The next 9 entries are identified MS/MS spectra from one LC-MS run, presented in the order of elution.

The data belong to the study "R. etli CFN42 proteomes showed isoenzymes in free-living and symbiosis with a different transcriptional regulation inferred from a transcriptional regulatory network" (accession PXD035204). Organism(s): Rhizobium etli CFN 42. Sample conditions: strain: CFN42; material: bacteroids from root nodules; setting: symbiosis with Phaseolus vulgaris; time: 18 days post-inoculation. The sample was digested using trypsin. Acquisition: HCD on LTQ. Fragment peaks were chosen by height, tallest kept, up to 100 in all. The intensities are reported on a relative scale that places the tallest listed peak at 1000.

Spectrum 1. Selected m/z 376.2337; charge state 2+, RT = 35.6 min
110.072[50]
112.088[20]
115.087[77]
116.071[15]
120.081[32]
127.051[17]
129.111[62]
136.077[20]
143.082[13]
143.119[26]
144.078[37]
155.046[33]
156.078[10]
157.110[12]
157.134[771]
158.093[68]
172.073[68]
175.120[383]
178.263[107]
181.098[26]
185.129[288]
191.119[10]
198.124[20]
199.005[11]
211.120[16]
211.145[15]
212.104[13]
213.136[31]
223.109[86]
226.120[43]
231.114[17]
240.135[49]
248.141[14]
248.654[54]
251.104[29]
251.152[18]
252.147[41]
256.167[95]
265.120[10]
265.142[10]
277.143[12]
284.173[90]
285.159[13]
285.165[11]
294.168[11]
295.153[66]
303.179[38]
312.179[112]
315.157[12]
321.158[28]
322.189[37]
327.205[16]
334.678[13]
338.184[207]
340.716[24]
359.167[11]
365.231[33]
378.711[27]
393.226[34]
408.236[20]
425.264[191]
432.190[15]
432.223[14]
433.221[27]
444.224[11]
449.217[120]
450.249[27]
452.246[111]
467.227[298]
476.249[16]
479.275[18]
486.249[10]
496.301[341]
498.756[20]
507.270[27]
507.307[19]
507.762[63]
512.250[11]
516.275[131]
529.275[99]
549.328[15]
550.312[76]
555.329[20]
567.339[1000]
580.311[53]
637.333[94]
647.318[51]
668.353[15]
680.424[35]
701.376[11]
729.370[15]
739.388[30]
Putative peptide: ALAALHR (95%)
Matched peaks:
567.339	y5
157.134	a2
175.120	y1
496.301	y4
185.129	b2
425.264	y3
312.179	y2
256.167	b3
284.173	y5²⁺
115.087	int. AA-CO
550.312	y5-NH3
158.093	y1-NH3
295.153	y2-NH3
248.654	y4²⁺
110.072	H immonium
322.189	int. ALH
680.424	y6
393.226	int. AALH
340.716	y6²⁺
408.236	y3-NH3
112.088	R-NH3 immonium
479.275	y4-NH3
251.152	int. LH
327.205	b4
143.082	int. AA
157.110	y1-H2O
294.168	y2-H2O

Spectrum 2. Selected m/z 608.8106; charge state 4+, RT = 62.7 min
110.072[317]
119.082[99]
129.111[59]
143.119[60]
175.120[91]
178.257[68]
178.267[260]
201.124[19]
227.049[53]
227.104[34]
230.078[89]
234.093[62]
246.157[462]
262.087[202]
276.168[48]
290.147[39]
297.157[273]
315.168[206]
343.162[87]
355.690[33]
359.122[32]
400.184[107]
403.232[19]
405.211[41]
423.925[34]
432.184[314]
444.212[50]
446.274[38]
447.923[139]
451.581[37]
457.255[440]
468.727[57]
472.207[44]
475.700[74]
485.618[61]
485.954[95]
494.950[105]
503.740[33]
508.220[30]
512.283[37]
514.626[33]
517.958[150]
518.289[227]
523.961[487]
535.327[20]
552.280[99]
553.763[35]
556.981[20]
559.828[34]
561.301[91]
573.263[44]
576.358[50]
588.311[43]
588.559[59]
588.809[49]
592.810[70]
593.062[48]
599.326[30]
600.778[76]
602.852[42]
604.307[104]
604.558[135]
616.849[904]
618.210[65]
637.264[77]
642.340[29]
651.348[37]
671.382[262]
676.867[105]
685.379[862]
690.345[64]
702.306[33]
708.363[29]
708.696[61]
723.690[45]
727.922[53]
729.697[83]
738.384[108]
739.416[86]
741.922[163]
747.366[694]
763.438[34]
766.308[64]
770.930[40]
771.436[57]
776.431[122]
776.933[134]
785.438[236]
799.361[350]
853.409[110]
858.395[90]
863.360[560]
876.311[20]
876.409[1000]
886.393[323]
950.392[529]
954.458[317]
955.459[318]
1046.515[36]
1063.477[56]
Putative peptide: ANDRPRPVVLNHLSPEEM[Oxidation]DAR (99%)
Matched peaks:
616.849	b11²⁺
685.379	b12²⁺
863.360	y7
950.392	y8
523.961	b14³⁺
246.157	y2
457.255	b12³⁺
799.361	y7-CH4SO
886.393	y8-CH4SO
110.072	H immonium
432.184	y7²⁺
785.438	b14²⁺
741.922	b13²⁺
604.558	p-NH3⁴⁺
776.933	b14-H2O²⁺+i
776.431	b14-H2O²⁺
400.184	y7-CH4SO²⁺
494.950	b13³⁺
676.867	b12-NH3²⁺
604.307	p-H2O⁴⁺
175.120	y1
729.697	b19³⁺
637.264	y5
600.778	y10²⁺
475.700	y8²⁺
592.810	p-CH4SO⁴⁺
618.210	int. PEEM[Oxidation]D
766.308	y6
1063.477	y9
593.062	p-CH4SO⁴⁺+i
573.263	y5-CH4SO
227.104	int. PE
559.828	b10²⁺
702.306	y6-CH4SO
355.690	b6²⁺
599.326	b16³⁺
508.220	y4
642.340	b17³⁺
201.124	int. LS
Probably co-isolated: GDGIEGEDASLR, charge 2, m/z 609.79; its peaks: b3 230.078, b4 343.162, y4 446.274, b5 472.207, y5 561.301, y6 690.345, y7 747.366, y8 876.409, y10 1046.515

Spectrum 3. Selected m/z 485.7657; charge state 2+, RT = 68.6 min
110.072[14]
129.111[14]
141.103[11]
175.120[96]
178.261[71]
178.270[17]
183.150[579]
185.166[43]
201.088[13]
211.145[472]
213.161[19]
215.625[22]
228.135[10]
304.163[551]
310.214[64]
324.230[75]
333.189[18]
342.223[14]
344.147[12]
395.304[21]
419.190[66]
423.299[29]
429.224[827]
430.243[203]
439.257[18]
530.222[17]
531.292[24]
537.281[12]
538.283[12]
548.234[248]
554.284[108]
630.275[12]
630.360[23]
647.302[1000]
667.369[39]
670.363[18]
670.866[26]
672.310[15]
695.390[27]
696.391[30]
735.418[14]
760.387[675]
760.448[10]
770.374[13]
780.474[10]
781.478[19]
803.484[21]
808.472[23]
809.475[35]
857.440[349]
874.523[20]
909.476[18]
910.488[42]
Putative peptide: LPIVEDER (99%)
Matched peaks:
647.302	y5
429.224	y7²⁺
760.387	y6
183.150	a2
304.163	y2
211.145	b2
857.440	y7
548.234	y4
554.284	int. PIVED
175.120	y1
324.230	b3
419.190	y3
310.214	int. PIV
185.166	int. IV-CO
667.369	b6
423.299	b4
395.304	a4
213.161	int. IV
439.257	int. PIVE
530.222	y4-H2O
630.275	y5-NH3
344.147	int. VED
Probably co-isolated: INDRPVLVDPGTR, charge 3, m/z 484.61; its peaks: b2 228.135, y3 333.189, y4 430.243, b6 695.390, b7 808.472

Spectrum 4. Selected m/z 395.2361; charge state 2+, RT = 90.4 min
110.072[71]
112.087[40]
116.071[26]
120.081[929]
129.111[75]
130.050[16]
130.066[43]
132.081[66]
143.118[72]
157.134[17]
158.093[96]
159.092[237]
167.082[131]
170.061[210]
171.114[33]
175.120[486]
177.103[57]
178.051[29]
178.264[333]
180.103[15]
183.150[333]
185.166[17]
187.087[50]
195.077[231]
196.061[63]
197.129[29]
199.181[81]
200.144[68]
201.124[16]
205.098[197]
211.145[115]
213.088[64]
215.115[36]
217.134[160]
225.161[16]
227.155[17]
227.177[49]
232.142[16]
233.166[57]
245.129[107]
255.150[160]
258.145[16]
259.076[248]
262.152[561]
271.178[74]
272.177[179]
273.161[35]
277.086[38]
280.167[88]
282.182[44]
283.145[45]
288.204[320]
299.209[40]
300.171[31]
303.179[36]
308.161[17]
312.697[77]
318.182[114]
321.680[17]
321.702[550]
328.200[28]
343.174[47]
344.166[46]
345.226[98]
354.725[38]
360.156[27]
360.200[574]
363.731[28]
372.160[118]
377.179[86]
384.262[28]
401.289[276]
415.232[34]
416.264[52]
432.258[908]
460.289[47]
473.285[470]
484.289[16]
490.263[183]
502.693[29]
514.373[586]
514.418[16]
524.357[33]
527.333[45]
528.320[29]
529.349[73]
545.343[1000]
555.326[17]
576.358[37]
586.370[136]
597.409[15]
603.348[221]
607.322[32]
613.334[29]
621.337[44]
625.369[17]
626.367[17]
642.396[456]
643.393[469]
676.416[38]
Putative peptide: FPLSGLR (99%)
Matched peaks:
545.343	y5
120.081	F immonium
432.258	y4
321.702	y6²⁺
175.120	y1
642.396	y6
288.204	y2
217.134	a2
245.129	b2
345.226	y3
158.093	y1-NH3
312.697	y6-H2O²⁺
271.178	y2-NH3
527.333	y5-H2O
112.087	R-NH3 immonium
415.232	y4-NH3
528.320	y5-NH3
328.200	y3-NH3
625.369	y6-NH3
258.145	int. LSG
Probably co-isolated: FGLLGAGR, charge 2, m/z 395.73; its peaks: b2 205.098, y2 232.142, y3 303.179, b3 318.182, y4 360.200, y5 473.285, y6 586.370, y7 643.393

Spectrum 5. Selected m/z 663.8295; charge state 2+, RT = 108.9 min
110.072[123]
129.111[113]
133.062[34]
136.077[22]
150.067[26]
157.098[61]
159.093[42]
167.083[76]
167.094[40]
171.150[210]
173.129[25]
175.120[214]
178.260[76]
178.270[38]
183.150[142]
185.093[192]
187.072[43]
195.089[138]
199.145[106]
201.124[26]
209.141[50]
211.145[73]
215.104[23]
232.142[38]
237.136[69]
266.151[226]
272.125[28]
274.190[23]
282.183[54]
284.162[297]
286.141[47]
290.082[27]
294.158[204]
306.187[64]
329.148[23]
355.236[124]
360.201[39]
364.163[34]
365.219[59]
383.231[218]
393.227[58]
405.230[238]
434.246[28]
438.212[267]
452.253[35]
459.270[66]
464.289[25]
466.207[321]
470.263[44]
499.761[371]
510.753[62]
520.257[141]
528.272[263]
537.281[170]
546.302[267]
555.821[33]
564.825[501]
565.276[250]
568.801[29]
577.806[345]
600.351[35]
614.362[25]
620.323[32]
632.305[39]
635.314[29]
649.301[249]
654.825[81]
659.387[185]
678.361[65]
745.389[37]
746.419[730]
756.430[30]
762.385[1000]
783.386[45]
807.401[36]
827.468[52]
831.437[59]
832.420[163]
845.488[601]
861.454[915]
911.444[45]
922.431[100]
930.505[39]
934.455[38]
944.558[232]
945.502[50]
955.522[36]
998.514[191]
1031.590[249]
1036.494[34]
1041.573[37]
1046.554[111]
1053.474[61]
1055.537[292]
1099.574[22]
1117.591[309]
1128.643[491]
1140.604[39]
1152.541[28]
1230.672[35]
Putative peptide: GDVGHVLEDMVR (99%)
Matched peaks:
762.385	y6
861.454	y7
499.761	y8²⁺
577.806	y10²⁺
466.207	b5
1055.537	y9
438.212	a5
528.272	y9²⁺
565.276	b6
649.301	y5
405.230	y3
175.120	y1
294.158	int. VGH
998.514	y8
537.281	a6
520.257	y4
110.072	H immonium
922.431	b9
654.825	p-H2O²⁺
678.361	b7
1053.474	b10
393.227	int. VGHV
807.401	b8
635.314	y11²⁺
568.801	y10-H2O²⁺
272.125	b3
1152.541	b11
329.148	b4
274.190	y2
Probably co-isolated: VVPSVVSISVQGR, charge 2, m/z 663.89; its peaks: b2 199.145, y2 232.142, y3 360.201, b4 383.231, y4 459.270, y5 546.302, y6 659.387, y7 746.419, y8 845.488, y9 944.558, y10 1031.590, y11 1128.643

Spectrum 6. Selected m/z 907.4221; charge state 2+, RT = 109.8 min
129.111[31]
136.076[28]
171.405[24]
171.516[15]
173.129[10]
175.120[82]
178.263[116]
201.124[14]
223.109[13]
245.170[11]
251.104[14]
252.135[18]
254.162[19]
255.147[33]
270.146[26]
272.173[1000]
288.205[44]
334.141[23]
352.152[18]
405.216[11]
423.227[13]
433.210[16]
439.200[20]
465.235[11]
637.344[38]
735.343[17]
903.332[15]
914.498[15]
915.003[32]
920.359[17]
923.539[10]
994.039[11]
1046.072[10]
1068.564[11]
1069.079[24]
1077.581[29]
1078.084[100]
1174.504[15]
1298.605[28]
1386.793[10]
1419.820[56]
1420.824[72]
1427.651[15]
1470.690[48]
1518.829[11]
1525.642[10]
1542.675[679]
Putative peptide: YFQIAPC[Carbamidomethyl]FRDEDPR (90%)
Matched peaks:
272.173	y2
1542.675	b12
175.120	y1
255.147	y2-NH3
136.076	Y immonium
1298.605	b10
439.200	b3
254.162	y2-H2O
1427.651	b11
1174.504	y9-NH3
1525.642	b12-NH3

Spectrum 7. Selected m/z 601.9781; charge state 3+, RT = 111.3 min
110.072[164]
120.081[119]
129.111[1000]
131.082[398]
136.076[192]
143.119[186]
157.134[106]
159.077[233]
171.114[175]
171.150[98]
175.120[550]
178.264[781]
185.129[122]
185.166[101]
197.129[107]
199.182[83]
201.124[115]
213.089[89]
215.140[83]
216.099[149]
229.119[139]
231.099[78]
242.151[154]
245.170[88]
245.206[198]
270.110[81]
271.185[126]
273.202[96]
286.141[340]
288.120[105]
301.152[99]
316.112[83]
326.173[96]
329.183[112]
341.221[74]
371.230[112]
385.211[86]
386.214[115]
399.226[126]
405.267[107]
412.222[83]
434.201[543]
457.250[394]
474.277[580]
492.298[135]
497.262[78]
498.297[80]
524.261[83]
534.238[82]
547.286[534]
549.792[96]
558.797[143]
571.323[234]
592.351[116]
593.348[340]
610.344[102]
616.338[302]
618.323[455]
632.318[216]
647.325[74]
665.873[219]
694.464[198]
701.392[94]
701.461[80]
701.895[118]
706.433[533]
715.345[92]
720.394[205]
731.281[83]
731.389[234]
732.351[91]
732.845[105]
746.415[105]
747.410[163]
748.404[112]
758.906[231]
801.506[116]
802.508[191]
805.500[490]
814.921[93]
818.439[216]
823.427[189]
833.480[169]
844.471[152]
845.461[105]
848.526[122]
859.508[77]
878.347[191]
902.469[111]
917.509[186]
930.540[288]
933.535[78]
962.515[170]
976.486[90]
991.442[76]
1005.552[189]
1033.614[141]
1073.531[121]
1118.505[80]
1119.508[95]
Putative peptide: SAEDAVNSLVAHINHAR (99%)
Matched peaks:
175.120	y1
131.082	a2
616.338	y11²⁺
159.077	b2
758.906	y14²⁺
665.873	y12²⁺
818.439	y7
823.427	y15²⁺
917.509	y8
110.072	H immonium
747.410	y6
701.895	y13²⁺+i
288.120	b3
610.344	y5
701.392	y13²⁺
814.921	y15-NH3²⁺
270.110	b3-H2O
497.262	y4

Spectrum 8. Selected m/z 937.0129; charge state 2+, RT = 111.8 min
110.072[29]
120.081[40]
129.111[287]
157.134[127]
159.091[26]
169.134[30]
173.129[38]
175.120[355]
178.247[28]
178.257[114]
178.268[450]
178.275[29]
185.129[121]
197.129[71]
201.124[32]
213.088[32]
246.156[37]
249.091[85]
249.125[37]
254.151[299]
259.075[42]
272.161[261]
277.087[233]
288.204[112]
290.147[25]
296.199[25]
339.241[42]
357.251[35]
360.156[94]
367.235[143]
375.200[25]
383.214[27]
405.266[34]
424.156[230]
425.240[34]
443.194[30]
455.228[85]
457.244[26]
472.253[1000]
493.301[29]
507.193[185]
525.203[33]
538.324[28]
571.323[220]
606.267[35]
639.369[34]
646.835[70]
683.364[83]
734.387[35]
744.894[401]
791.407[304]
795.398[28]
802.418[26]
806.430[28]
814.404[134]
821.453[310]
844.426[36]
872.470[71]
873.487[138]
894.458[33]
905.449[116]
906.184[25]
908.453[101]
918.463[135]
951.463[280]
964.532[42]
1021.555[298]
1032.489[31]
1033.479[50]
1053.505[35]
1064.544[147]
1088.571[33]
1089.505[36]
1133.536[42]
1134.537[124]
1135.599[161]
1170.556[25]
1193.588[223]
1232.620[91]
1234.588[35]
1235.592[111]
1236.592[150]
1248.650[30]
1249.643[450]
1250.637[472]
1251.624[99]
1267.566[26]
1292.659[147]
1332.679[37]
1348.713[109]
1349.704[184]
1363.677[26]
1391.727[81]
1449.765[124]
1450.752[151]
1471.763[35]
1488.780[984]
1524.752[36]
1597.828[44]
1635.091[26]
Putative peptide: AISIPVVELHMSNVHAR (99%)
Matched peaks:
1488.780	y13
744.894	y13²⁺
175.120	y1
254.151	b3-H2O
951.463	y8
272.161	b3
1193.588	y10
1292.659	y11
1064.544	y9
367.235	b4-H2O
814.404	y7
157.134	a2
185.129	b2
683.364	y6
1391.727	b13
646.835	y11²⁺
246.156	y2
1471.763	y13-NH3
425.240	int. PVVE
110.072	H immonium
538.324	int. PVVEL
383.214	y3
296.199	int. PVV

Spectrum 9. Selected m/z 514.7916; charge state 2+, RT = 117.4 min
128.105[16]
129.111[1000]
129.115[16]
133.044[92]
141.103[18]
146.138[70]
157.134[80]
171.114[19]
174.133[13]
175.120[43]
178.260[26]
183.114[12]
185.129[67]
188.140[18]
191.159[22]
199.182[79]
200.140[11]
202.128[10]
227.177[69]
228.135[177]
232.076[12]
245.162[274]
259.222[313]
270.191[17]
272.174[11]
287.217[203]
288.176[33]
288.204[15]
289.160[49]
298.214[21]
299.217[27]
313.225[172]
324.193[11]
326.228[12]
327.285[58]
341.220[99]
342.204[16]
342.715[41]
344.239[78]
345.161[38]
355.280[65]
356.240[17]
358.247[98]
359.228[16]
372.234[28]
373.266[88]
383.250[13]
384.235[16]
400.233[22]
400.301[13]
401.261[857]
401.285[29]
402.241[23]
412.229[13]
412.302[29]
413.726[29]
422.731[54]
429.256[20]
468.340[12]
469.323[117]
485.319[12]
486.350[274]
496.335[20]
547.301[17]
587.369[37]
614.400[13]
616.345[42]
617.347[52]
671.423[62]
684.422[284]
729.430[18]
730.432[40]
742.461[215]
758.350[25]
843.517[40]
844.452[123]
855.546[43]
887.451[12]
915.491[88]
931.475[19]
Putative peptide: IAC[Carbamidomethyl]PWLIR (90%)
Matched peaks:
684.422	y5
844.452	y6
133.044	C(cam) immonium
915.491	y7
157.134	a2
185.129	b2
422.731	y6²⁺
175.120	y1
342.715	y5²⁺
345.161	b3
587.369	y4
401.285	y3
129.115	R immonium
288.204	y2